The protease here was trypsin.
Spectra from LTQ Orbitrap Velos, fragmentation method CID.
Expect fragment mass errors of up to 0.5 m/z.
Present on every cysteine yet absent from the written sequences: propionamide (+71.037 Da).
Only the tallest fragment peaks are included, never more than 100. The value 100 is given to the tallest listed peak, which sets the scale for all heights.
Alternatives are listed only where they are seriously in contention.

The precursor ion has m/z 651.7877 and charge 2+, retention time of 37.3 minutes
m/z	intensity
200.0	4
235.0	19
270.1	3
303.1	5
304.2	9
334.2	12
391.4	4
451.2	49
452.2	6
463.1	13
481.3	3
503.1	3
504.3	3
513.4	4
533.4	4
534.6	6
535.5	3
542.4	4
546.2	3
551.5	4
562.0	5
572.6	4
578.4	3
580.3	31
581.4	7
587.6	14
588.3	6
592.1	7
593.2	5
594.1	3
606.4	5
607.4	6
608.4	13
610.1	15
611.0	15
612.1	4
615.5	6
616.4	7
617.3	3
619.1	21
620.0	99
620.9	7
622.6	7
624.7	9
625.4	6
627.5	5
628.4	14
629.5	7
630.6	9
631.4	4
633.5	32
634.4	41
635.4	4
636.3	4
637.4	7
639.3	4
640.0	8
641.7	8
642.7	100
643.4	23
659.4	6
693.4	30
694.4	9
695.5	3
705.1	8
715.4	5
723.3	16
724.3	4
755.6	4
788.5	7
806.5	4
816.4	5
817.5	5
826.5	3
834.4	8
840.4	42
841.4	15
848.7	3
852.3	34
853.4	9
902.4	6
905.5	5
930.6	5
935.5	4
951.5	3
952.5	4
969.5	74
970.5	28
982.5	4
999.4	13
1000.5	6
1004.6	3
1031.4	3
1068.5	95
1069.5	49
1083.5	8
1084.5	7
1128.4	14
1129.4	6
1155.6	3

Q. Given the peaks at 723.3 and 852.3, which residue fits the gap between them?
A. Taking the difference yields 129.0, in agreement with glutamate (E), residue mass 129.0.

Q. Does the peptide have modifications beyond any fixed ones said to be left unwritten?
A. Reportable modification: yes; oxidation on M2 and oxidation on M5.

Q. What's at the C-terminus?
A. The residue is arginine (R).

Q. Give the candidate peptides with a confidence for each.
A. {"SM(ox)VEM(ox)LEFER": 0.99}

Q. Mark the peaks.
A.
235.0 b2+
304.2 y2+
334.2 b3+
451.2 y3+
452.2 y3+ iso1
463.1 b4+
580.3 y4+
581.4 y4+ iso1
592.1 b5-H2O+
608.4 y9++
610.1 b5+
642.7 parent-H2O++
693.4 y5+
694.4 y5+ iso1
723.3 b6+
724.3 b6+ iso1
834.4 b7-H2O+
840.4 y6+
841.4 y6+ iso1
852.3 b7+
853.4 b7+ iso1
951.5 y7-H2O+
952.5 y7-NH3+
969.5 y7+
970.5 y7+ iso1
999.4 b8+
1000.5 b8+ iso1
1068.5 y8+
1069.5 y8+ iso1
1128.4 b9+
1129.4 b9+ iso1